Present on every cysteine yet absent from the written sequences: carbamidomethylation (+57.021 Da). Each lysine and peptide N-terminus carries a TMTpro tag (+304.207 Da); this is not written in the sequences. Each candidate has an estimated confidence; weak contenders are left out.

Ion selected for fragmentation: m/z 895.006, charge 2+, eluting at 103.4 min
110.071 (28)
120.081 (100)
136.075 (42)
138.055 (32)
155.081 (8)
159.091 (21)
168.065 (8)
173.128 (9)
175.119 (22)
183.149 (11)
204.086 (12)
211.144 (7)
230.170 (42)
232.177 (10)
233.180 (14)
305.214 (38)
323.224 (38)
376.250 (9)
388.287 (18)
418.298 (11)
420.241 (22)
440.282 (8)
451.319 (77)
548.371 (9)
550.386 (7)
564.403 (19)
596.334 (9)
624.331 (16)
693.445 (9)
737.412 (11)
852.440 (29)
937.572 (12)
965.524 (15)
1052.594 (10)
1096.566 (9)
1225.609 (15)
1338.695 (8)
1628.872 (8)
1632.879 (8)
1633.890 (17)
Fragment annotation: 120.081 = immonium F, 305.214 = whole tag, 420.241 = b_1+, 451.319 = y_1+, 564.403 = y_2+, 596.334 = a_3+, 624.331 = b_3+, 693.445 = y_3+, 737.412 = b_4+, 852.440 = b_5+, 937.572 = y_5+, 965.524 = b_6+, 1052.594 = y_6+, 1096.566 = b_7+, 1225.609 = b_8+, 1338.695 = b_9+
Candidates:
  DGFIDLMELK | almost certain
PTMs: only the fixed ones
Formula: C69[13C]14H135N13[15N]4O23S
Calculated mass: 1787.9989 Da
Explained intensity: 50%
Bond coverage: 8 of 9
Residues the ladder does not order: G2-F3

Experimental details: The sample material stems from Homo sapiens. Proteins were cut into peptides with trypsin. The spectra come from Orbitrap Exploris 480, and fragmentation was by HCD.